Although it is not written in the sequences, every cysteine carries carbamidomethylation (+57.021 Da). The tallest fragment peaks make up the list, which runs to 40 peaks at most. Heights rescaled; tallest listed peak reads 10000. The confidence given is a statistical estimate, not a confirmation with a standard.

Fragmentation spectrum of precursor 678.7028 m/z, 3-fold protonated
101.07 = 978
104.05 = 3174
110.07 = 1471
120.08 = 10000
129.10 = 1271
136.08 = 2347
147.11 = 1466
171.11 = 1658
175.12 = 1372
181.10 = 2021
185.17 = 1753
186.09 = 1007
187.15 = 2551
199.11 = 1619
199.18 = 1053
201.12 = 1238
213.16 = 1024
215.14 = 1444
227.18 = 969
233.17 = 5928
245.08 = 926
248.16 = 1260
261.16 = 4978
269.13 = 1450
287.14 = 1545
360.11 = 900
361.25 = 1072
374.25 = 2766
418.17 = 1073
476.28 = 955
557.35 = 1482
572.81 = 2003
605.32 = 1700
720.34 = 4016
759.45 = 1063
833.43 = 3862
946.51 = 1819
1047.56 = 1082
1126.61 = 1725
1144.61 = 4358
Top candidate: FLLVGQTMPTLLDEDLTK - 99%
Molecular formula: C92H152N20O29S; Calculated monoisotopic mass: 2033.0755 Da; Precursor error: +5.4 ppm; Explained intensity: 91%; Backbone bonds with an ion: 13 of 17; Protein match: Ubiquitin carboxyl-terminal hydrolase 24 (USP24, Q9UPU5); Location: 1245-1262
Peak assignments:
101.07 = 978 (Imm-Q)
104.05 = 3174 (Imm-M)
110.07 = 1471 (?)
120.08 = 10000 (Imm-F)
129.10 = 1271 (y1-H2O)
136.08 = 2347 (?)
147.11 = 1466 (y1)
171.11 = 1658 (int(PT-CO))
175.12 = 1372 (?)
181.10 = 2021 (int(PT-H2O))
185.17 = 1753 (int(LV-CO))
186.09 = 1007 (int(GQ))
187.15 = 2551 (int(TL-CO))
199.11 = 1619 (int(PT))
199.18 = 1053 (int(LL-CO))
201.12 = 1238 (?)
213.16 = 1024 (int(LV))
215.14 = 1444 (int(TL))
227.18 = 969 (int(LL))
233.17 = 5928 (a2)
245.08 = 926 (int(DE))
248.16 = 1260 (y2)
261.16 = 4978 (b2)
269.13 = 1450 (int(GQT-H2O))
287.14 = 1545 (int(GQT))
360.11 = 900 (int(DED))
361.25 = 1072 (y3)
374.25 = 2766 (b3)
418.17 = 1073 (int(GQTM))
476.28 = 955 (y4)
557.35 = 1482 (?)
572.81 = 2003 (y10²⁺)
605.32 = 1700 (y5)
720.34 = 4016 (y6)
759.45 = 1063 (b7)
833.43 = 3862 (y7)
946.51 = 1819 (y8)
1047.56 = 1082 (y9)
1126.61 = 1725 (y10-H2O)
1144.61 = 4358 (y10)

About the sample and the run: Sample: Homo sapiens. Sample conditions: method: Q Exactive, LC-MS/MS. The protease here was trypsin. MS/MS fragmentation: HCD.